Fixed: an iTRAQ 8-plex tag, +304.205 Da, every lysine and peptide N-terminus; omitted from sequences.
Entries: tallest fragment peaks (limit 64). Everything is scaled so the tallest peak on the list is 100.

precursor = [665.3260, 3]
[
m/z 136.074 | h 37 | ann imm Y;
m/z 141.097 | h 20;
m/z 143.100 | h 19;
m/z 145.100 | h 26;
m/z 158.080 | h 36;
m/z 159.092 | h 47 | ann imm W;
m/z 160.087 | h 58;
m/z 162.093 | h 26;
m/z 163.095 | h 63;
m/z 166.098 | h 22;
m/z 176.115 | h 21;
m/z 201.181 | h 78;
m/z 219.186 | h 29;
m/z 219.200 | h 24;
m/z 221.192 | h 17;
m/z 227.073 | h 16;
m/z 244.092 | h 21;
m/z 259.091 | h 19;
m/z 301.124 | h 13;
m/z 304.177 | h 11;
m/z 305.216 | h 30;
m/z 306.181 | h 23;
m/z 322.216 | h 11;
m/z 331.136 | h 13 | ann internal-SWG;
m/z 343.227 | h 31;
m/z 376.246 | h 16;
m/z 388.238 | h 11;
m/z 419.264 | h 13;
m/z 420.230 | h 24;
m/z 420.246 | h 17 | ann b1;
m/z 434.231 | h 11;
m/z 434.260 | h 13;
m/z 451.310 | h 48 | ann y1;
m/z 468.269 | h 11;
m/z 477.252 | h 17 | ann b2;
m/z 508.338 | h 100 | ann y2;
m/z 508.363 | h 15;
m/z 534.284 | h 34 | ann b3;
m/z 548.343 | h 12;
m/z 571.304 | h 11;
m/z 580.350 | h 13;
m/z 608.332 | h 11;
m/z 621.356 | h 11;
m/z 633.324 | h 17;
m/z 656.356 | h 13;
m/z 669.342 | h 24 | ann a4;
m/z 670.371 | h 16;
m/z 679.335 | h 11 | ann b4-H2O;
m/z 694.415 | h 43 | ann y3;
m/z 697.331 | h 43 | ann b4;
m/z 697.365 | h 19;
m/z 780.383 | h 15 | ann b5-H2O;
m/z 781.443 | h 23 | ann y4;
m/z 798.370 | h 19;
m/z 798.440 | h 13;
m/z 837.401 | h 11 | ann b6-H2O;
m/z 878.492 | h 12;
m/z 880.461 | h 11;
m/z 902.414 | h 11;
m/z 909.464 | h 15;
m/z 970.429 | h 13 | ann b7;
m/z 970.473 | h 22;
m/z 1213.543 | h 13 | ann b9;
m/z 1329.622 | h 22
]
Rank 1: DGGYTGDQDSWGK
Match confidence: 0.99
Other contenders: n/a
Modifications: only the fixed ones
Error: -3.9 ppm
Explained intensity: 34%
Cleavages seen: 9 of 12
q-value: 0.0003
Protein: CARDB domain-containing protein (TEU_02800, A0A097QSA7)
Protein positions: 1008-1020
Residues whose order the peaks leave open: T5-D7, Q8-D9

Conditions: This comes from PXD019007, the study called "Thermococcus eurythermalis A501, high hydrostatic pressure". This one is from Thermococcus eurythermalis. Conditions of this sample: strain: A501; material: cells; medium: Thermococcales rich medium; genome: CP008887-CP008888. Peptides were generated by digestion with trypsin. Analysis was carried out on TripleTOF 5600.